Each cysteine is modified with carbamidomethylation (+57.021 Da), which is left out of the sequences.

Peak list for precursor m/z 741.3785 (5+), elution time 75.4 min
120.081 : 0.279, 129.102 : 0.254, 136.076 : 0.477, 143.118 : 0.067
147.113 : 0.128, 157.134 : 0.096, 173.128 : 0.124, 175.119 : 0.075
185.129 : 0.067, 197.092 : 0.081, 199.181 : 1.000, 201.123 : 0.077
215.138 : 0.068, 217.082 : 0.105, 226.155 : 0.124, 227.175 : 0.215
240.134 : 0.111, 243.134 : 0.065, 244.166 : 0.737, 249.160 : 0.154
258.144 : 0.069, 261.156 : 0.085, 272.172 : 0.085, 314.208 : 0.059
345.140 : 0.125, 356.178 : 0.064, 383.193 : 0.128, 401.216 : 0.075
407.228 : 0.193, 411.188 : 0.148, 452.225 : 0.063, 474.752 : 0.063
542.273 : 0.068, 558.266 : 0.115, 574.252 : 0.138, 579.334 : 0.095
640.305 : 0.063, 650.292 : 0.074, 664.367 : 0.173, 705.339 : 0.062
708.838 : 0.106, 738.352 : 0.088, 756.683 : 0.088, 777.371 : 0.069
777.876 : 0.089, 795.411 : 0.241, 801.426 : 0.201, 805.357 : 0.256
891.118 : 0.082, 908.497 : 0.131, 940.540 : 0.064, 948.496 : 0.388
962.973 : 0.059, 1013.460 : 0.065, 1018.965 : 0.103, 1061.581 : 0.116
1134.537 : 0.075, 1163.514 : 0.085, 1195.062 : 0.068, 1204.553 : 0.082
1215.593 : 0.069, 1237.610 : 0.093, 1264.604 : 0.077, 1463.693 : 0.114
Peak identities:
120.081	F immonium
129.102	y1-H2O
136.076	Y immonium
147.113	y1
173.128	int. IS-CO
199.181	a2
201.123	int. IS
217.082	int. SE
226.155	y2-H2O
227.175	b2
240.134	int. GSI-H2O
244.166	y2
258.144	int. GSI
314.208	b3
345.140	int. SEQ
401.216	y7 2+
407.228	y3
452.225	int. QVSH
474.752	y8 2+
664.367	y6
801.426	y7
891.118	y24 3+
948.496	y8
1061.581	y9
Candidate: LISEQVSHHPPISAFHAEGLNNDFIFHGSIYPK with an M+1 precursor (0.85)
Modified residues: none
Calculated mass: 3700.8427 Da
Intensity explained: 58%
Backbone bonds with an ion: 10 of 32
Organism: Homo sapiens
Neutral mass: 3701.856 Da (M+1 peak)
Residues the ladder does not order: E4-H9, P10-F24, G28-I30

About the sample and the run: The sample was obtained from Homo sapiens. Recorded for this sample: clinical group: histologically normal; time: fetal; material: heart; extract: basic reversed-phase peptide fractionation; method: basic reversed-phase fractionation, LTQ Orbitrap Elite; fraction: 15. Proteins were subjected to digestion with trypsin. Peptides were fragmented with HCD.